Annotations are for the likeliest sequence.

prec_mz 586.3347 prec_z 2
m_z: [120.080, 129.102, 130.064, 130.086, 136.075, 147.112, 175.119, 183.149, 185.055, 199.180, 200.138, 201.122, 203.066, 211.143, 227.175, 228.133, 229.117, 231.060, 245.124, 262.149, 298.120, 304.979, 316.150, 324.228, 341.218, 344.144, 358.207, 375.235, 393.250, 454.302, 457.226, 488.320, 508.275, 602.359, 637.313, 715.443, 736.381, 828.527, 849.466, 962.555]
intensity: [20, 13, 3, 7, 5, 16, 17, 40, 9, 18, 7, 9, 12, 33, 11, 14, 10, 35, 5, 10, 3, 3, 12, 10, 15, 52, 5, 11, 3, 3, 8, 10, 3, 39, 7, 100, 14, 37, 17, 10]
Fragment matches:
- 175.119: y1 +R
- 262.149: y2 +S
- 375.235: y3 +I
- 488.320: y4 +I
- 602.359: y5 +N
- 715.443: y6 +L
- 828.527: y7 +I
- 231.060: b2 +DD
- 344.144: b3 +L
- 457.226: b4 +I
- 245.124: y2-NH3
- 358.207: y3-NH3
- 203.066: a2
- 316.150: a3
- 199.180: internal LI-CO
- 200.138: internal LN-CO
- 201.122: internal IS
- 227.175: internal LI
- 228.133: internal LN
- 229.117: internal DL
- 341.218: internal ILN
- 454.302: internal LILN
Proposed peptide: DDLILNIISR (high)
Modifications: none
Formula: C51H90N14O17
Theoretical neutral mass: 1170.6608 Da
Bonds covered: 8 of 9
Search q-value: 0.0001
Protein: Transmembrane protein 126A (Tmem126a, Q9D8Y1)
Organism: Mus musculus
Neutral mass: 1170.655 Da

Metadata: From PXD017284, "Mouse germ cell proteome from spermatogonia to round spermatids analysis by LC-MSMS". In terms of species, the sample is from Mus musculus. Conditions of this sample: material: male germ cells; fraction: fraction 3. The digestion used trypsin. Instrument and fragmentation method: Q Exactive HF, HCD.